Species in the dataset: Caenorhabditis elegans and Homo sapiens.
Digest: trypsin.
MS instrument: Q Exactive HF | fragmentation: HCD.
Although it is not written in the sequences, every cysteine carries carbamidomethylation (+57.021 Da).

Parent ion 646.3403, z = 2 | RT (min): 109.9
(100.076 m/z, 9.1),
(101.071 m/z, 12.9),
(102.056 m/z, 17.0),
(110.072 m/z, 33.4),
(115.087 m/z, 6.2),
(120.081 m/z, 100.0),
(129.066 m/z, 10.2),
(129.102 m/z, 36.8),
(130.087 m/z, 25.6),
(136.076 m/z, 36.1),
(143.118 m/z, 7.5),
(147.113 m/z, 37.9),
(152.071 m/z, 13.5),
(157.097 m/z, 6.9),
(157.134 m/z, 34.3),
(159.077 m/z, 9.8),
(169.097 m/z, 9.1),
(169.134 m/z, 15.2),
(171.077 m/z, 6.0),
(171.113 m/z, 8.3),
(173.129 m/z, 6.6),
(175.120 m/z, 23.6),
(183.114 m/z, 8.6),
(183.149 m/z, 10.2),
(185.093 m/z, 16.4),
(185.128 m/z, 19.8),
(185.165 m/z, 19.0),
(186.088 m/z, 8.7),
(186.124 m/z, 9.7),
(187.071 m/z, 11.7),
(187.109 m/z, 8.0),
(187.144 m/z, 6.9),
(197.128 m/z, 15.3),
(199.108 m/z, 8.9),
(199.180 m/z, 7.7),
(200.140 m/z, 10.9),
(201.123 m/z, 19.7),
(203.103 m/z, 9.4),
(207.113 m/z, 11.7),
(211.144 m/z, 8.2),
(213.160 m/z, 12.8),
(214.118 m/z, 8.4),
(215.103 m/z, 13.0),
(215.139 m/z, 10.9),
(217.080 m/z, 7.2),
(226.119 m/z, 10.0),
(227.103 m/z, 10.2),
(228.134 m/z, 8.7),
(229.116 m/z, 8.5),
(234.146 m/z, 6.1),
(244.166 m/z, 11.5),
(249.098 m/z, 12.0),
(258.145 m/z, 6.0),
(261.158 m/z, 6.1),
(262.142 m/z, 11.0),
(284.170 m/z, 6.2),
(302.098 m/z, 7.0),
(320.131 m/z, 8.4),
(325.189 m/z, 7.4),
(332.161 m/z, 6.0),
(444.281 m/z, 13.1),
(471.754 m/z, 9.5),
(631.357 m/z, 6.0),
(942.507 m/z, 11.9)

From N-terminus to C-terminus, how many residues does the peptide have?
A total of 11 residues.

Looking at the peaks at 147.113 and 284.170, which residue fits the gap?
The gap equals 137.057 and corresponds to histidine (H), which has a residue mass of 137.059.

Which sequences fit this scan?
TTFPVDSIFHK [0.99]

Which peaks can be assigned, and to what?
y(1)+ at 147.11 | y(2)+ at 284.17 | y(5)+ at 631.36 | y(8)+ at 942.51 | y(8)++ at 471.75 | b(2)+ at 203.10 | y(1)-H2O+ at 129.10 | y(1)-NH3+ at 130.09 | b(2)-H2O+ at 185.09 | b(3)-H2O+ at 332.16 | Imm-H at 110.07 | Imm-F at 120.08

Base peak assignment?
That's Imm-F at m/z 120.081, in other words the immonium ion of phenylalanine.

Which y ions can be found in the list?
y1, y2, y5 and y8.